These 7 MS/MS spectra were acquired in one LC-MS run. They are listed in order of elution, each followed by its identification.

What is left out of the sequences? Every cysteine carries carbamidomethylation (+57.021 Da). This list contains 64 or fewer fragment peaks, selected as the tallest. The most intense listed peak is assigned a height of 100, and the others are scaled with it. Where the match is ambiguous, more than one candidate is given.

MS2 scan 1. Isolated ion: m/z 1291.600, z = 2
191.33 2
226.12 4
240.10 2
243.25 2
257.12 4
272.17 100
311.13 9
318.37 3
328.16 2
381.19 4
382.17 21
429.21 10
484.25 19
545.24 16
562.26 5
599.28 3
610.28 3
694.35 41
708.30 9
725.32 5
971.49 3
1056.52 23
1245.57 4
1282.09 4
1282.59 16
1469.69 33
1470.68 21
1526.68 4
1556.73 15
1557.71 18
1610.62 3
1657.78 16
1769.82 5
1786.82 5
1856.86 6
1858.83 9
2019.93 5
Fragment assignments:
429.21	y4
694.35	y7 +PPA
1056.52	y10 +PQH
1469.69	y14
1556.73	y15 +S
1657.78	y16 +T
1856.86	y18 +AQ
2019.93	y19 +Y
257.12	b2 +QQ
328.16	b3 +A
562.26	b5 +AY
725.32	b6 +Y
240.10	b2-NH3
311.13	b3-NH3
381.19	b4-H2O
382.17	b4-NH3
545.24	b5-NH3
708.30	b6-NH3
1282.09	precursor-H2O++
1282.59	precursor-NH3++
226.12	PQ internal
Best match: QQAAYYAQTSPQGMPQHPPAPQGQ selected as M+1, probability 85%
Protein match: Far upstream element-binding protein 1 (FUBP1, Q96AE4) | Protein positions: 621-644 | Protein's organism: Homo sapiens

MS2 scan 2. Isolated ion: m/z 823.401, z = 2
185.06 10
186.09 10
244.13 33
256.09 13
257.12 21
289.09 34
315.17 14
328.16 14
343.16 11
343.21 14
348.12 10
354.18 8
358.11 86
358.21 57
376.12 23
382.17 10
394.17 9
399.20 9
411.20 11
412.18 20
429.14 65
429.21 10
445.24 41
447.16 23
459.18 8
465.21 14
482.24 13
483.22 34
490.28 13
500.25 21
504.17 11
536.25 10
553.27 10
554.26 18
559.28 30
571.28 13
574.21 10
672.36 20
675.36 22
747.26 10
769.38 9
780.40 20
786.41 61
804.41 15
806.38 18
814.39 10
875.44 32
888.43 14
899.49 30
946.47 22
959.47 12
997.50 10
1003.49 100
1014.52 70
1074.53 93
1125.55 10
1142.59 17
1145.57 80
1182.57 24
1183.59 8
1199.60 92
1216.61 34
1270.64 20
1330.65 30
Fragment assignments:
343.21	y3 +RAP
490.28	y4 +F
675.36	y6 +NA
804.41	y7 +E
875.44	y8 +A
946.47	y9 +A
1003.49	y10 +G
1074.53	y11 +A
1145.57	y12 +A
1216.61	y13 +A
1330.65	y14 +N
244.13	b3 +TAA
315.17	b4 +A
429.21	b5 +N
500.25	b6 +A
571.28	b7 +A
411.20	b5-H2O
412.18	b5-NH3
482.24	b6-H2O
483.22	b6-NH3
553.27	b7-H2O
554.26	b7-NH3
814.39	precursor-NH3++
186.09	AN internal
257.12	AAN internal
328.16	AAAN internal
Best match: TAAANAAAGAAENAFRAP selected as M+1, probability 90%
Protein match: Secretory carrier-associated membrane protein 3 (SCAMP3, O14828) | Protein positions: 330-347 | Protein's organism: Homo sapiens

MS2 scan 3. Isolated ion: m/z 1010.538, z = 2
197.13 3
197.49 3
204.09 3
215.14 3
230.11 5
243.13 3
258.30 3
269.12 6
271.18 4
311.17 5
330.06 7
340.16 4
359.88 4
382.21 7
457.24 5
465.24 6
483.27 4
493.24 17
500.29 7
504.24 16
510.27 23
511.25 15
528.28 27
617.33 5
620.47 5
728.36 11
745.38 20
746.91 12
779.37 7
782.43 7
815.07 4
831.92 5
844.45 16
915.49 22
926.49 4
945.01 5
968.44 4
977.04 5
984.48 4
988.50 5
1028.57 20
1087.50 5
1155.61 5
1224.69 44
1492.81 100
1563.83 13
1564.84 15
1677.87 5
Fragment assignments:
504.24	y4
617.33	y5 +I
745.38	y6 +Q
844.45	y7 +V
915.49	y8 +A
1028.57	y9 +L
1224.69	y11 +PV
1492.81	y14 +PGN
746.91	y14++
1563.83	y15 +A
782.43	y15++
457.24	b5
528.28	b6 +A
728.36	y6-NH3
945.01	y18-NH3++
311.17	b4-H2O
510.27	b6-H2O
511.25	b6-NH3
779.37	b9-NH3
500.29	a6
197.13	PV internal
215.14	LT internal
230.11	TQ internal
269.12	PGN internal
340.16	APGN internal
465.24	PGNPV internal
1564.84	y15 iso1
Best match: GGLTQAPGNPVLAVQINQDK, probability 90%
Protein match: Splicing factor U2AF 65 kDa subunit (U2AF2, P26368) | Protein positions: 176-195 | Protein's organism: Homo sapiens

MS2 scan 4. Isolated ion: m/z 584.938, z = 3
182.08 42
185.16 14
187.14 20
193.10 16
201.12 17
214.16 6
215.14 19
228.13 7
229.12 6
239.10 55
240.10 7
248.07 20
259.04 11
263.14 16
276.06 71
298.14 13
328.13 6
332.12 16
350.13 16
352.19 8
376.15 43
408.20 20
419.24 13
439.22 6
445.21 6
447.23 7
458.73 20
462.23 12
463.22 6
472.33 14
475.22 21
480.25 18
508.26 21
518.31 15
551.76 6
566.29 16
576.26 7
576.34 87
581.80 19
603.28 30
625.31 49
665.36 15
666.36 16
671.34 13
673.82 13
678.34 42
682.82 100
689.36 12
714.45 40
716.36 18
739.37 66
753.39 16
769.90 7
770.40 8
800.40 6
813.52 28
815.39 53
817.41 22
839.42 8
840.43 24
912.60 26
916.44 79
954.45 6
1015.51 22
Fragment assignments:
263.14	y2 +PF
419.24	y3 +R
518.31	y4 +V
678.34	y5 +C
815.39	y6 +H
408.20	y6++
916.44	y7 +T
458.73	y7++
1015.51	y8 +V
508.26	y8++
581.80	y9++ +F
625.31	y10++ +S
682.82	y11++ +D
739.37	y12++ +I
276.06	b2 +DC
673.82	y11-H2O++
248.07	a2
201.12	VT internal
229.12	ID internal
332.12	DSF-H2O internal
350.13	DSF internal
Best match: DCIDSFVTHCVRPF, probability 99%
Protein match: N-alpha-acetyltransferase 35, NatC auxiliary subunit (NAA35, Q5VZE5) | Protein positions: 419-432 | Protein's organism: Homo sapiens

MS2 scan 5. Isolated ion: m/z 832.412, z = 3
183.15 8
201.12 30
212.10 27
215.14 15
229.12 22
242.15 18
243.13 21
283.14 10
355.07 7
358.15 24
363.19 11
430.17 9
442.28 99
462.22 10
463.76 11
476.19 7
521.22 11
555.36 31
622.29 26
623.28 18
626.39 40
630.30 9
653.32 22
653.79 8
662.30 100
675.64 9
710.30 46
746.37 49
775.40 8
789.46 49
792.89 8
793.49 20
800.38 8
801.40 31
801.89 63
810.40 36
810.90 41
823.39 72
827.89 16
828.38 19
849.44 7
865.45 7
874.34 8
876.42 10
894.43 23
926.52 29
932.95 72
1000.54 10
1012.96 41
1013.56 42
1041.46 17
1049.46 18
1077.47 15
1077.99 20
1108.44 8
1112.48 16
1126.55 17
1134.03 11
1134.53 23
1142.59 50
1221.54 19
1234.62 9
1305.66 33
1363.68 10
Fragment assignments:
442.28	y4
555.36	y5 +L
626.39	y6 +A
789.46	y7 +Y
926.52	y8 +H
463.76	y8++
1013.56	y9 +S
1142.59	y10 +E
1305.66	y11 +Y
653.32	y11++
746.37	y12++ +W
810.40	y13++ +Q
876.42	b7
801.40	y13-H2O++
801.89	y13-NH3++
894.43	PYRQWY internal
810.90	y13++ iso1
Best match: [Carbamyl]-IDSTPYRQWYESHYALPLGR, probability 99%
Protein match: Small ribosomal subunit protein eS8 (RPS8, P62241) | Protein positions: 104-123 | Protein's organism: Homo sapiens

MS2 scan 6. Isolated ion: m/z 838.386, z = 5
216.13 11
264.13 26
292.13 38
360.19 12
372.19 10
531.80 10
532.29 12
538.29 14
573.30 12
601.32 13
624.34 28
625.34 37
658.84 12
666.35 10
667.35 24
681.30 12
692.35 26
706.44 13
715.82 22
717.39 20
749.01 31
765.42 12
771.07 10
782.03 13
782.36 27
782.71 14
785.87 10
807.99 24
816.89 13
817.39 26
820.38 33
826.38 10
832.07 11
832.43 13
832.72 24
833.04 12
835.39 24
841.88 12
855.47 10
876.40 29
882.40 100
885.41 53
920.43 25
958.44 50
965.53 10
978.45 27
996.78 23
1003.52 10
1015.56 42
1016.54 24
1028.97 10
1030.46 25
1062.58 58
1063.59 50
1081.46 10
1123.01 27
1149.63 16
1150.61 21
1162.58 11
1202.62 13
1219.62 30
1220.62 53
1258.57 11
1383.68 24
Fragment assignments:
601.32	y10++
658.84	y11++ +D
816.89	y14++ +SND
885.41	y15++ +H
978.45	y16++ +W
1028.97	y17++ +T
1123.01	y19++ +ST
749.01	y19+++
782.03	y20+++ +V
820.38	y21+++ +D
1258.57	y22++ +G
882.40	y23+++ +E
958.44	y25+++ +DL
996.78	y26+++ +D
1030.46	y27+++ +T
855.47	b8
715.82	b13++
876.40	y15-H2O++
782.36	y20+++ iso1
817.39	y14++ iso1
Best match: VSKPVSWADETDDLEGDVSTTWHSNDDDVYRAPPIDR, probability 90%
Protein match: Eukaryotic translation initiation factor 4B (EIF4B, P23588) | Protein positions: 34-70 | Protein's organism: Homo sapiens

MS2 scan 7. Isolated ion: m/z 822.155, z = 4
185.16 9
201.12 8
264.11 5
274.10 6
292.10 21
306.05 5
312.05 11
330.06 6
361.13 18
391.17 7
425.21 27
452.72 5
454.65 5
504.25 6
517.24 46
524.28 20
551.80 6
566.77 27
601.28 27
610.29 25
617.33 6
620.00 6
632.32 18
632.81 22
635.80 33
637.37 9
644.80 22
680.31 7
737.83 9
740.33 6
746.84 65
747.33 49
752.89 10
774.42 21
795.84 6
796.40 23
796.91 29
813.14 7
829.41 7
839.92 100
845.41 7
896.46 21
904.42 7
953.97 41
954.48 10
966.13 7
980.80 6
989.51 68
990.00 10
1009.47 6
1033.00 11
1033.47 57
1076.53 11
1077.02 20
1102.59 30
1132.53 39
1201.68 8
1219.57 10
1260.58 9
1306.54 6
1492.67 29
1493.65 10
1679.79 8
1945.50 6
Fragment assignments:
425.21	y3 +SYR
524.28	y4 +V
637.37	y5 +L
774.42	y6 +H
989.51	y8 +SQ
1102.59	y9 +I
551.80	y9++
1201.68	y10 +V
752.89	y13++ +SSE
796.40	y14++ +S
839.92	y15++ +S
896.46	y16++ +I
953.97	y17++ +D
1033.00	y19++ +SA
1076.53	y20++ +S
954.48	b26+++
274.10	SAD internal
361.13	SSAD internal
796.91	y14++ iso1
1077.02	y20++ iso1
Best match: [Acetyl]-NHVIRDEEVSSADISSSSEVISQHLVSYR, probability 99%
Protein match: Nucleoprotein TPR (TPR, P12270) | Protein positions: 513-541 | Protein's organism: Homo sapiens

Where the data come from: Source organism: Homo sapiens. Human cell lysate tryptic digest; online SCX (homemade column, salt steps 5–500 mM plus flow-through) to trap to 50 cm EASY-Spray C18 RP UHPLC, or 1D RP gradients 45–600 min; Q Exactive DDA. Experimental condition: material: cell lysate tryptic digest; method: 1D RP UHPLC-MS/MS, 600 min gradient. How were the ions fragmented? By HCD.